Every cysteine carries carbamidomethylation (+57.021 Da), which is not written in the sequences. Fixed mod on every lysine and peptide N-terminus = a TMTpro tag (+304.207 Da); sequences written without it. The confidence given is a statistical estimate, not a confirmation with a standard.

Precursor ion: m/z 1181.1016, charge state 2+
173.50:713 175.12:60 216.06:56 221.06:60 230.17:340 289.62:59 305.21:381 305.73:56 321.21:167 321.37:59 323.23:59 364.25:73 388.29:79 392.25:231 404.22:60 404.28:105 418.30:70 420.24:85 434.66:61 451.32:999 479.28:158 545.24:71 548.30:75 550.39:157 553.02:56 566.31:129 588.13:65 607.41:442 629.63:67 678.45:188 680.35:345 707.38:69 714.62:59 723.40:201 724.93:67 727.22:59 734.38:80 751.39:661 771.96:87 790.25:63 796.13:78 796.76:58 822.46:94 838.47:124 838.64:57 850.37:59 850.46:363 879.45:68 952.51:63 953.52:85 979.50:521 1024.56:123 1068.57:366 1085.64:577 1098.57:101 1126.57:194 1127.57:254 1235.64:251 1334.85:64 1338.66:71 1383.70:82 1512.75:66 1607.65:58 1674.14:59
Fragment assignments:
451.32 → y1 +K
550.39 → y2 +V
607.41 → y3 +G
678.45 → y4 +A
838.47 → y5 +C
1235.64 → y9
392.25 → b1 +S
479.28 → b2 +S
566.31 → b3 +S
680.35 → b4 +N
751.39 → b5 +A
850.46 → b6 +V
979.50 → b7 +E
1126.57 → b8 +F
1338.66 → b10 +PD
548.30 → b3-H2O
364.25 → a1
723.40 → a5
822.46 → a6
1098.57 → a8
305.21 → cleaved tag
1127.57 → b8 isotope
Proposed sequence: SSSNAVEFPDANCAGVK (99%)
PTMs: only the fixed ones | Chemical formula: C88[13C]14H163N23[15N]4O34S | Matched intensity: 56% | Cleavages seen: 14 of 16 | Protein: Leucine zipper protein 1 (Luzp1, Q9ESV1) | Measured neutral mass: 2360.189 Da

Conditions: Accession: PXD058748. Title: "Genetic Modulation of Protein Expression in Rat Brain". The biological source of the sample is Rattus norvegicus. Conditions of this sample: material: whole brain. The peptides come from proteins digested with trypsin. Instrument = Orbitrap Fusion; fragmentation = HCD.